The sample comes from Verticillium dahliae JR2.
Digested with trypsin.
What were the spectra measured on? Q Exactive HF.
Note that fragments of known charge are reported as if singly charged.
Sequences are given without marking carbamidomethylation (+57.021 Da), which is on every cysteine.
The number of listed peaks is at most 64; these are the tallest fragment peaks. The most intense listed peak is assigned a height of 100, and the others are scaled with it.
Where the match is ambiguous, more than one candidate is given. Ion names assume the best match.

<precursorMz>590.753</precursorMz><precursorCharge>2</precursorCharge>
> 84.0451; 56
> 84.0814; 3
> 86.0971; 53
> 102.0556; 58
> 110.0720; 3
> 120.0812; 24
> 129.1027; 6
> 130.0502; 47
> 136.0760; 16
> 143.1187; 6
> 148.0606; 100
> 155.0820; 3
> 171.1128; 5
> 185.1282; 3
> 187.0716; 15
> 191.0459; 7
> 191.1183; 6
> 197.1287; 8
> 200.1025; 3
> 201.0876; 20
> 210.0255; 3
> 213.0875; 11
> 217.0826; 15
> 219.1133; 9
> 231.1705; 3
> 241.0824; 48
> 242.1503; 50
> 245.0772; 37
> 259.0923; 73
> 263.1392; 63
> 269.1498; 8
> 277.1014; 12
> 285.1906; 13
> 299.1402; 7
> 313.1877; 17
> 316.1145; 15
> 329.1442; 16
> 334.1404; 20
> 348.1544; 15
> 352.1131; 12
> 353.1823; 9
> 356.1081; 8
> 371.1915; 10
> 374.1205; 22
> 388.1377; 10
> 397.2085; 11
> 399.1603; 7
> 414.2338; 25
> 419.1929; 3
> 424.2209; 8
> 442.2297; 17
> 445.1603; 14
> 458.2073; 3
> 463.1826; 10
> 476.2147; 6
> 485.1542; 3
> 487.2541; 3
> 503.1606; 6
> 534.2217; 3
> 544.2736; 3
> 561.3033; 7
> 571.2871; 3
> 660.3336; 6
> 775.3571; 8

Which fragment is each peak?
148.0606 = y(1) +E | 277.1014 = y(2) +E | 242.1503 = b(3) +AGL | 313.1877 = b(4) +A | 442.2297 = b(5) +E | 660.3336 = b(7) +FA | 775.3571 = b(8) +D | 130.0502 = y(1)-H2O | 259.0923 = y(2)-H2O | 388.1377 = y(3)-H2O | 503.1606 = y(4)-H2O | 424.2209 = b(5)-H2O | 571.2871 = b(6)-H2O | 285.1906 = a(4) | 414.2338 = a(5) | 316.1145 = int ADE | 334.1404 = int FAD | 348.1544 = int AEF | 356.1081 = int DEE-H2O | 371.1915 = int GLAE | 374.1205 = int DEE | 419.1929 = int AEFA | 463.1826 = int EFAD | 84.0451 = imm. E-H2O | 86.0971 = imm. L/I | 102.0556 = imm. E | 120.0812 = imm. F

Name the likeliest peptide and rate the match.
AGLAEFADEEE
Conf.: almost certain
Also possible: nothing close

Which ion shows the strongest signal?
That's y(1) at m/z 148.0606, in other words the last residue (E), charge 1+.

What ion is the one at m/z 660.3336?
You are looking at b(7) at m/z 660.3336, which corresponds to the first 7 residues (AGLAEFA), charge 1+.

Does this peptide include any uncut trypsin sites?
Missed sites: 0.

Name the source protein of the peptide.
Cytochrome b-c1 complex subunit 8 (BJF96_g2642, A0A2J8FS22), residues 96 to 106.